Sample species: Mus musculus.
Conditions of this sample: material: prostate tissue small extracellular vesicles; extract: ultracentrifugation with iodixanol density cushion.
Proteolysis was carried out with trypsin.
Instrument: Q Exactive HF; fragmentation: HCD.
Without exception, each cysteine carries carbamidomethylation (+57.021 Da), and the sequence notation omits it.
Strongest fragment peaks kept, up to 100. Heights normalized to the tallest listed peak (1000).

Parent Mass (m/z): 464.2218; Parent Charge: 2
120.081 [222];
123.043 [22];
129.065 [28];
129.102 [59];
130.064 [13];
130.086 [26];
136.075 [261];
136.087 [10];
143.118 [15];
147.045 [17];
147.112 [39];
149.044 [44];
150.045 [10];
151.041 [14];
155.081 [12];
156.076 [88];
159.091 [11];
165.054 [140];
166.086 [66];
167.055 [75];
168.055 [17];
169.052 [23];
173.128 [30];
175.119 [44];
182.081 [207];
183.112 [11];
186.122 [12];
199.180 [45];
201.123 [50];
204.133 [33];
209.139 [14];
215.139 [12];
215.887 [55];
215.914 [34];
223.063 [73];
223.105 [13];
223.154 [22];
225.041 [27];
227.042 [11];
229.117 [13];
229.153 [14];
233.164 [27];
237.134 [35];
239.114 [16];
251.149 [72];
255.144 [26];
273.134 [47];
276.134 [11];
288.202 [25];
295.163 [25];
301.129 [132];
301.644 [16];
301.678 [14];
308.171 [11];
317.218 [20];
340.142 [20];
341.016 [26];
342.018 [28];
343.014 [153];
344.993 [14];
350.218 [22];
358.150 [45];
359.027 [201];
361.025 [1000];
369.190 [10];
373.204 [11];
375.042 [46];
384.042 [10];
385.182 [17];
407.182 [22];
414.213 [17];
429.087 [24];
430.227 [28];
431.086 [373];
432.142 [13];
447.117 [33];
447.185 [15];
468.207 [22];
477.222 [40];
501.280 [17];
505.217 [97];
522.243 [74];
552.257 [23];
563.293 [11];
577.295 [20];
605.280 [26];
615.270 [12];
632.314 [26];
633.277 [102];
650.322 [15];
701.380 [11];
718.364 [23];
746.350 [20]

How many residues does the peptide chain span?
7 amino acid residues.

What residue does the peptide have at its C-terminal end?
Y, tyrosine.

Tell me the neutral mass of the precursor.
Evaluating 2 × (m/z − 1.00728) gives 926.429 Da.

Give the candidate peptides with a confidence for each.
HYGFQLY
Match confidence: 95%
Other candidates: -

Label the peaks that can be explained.
| m/z | ion |
|---|---|
| 120.081 | imm(F) |
| 136.075 | imm(Y) |
| 182.081 | y(1) |
| 273.134 | a(2) |
| 295.163 | y(2) |
| 301.129 | b(2) |
| 340.142 | b(3)-18 |
| 358.150 | b(3) |
| 477.222 | a(4) |
| 505.217 | b(4) |
| 605.280 | a(5) |
| 615.270 | b(5)-18 |
| 633.277 | b(5) |

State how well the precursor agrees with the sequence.
That is an error of +0.4 ppm, since the calculated m/z is 464.2216.

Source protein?
Proteasome subunit alpha type-4 (Psma4, Q9R1P0), residues 142 to 148.

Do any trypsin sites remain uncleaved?
Zero missed sites.

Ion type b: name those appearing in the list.
b2, b3, b4 and b5.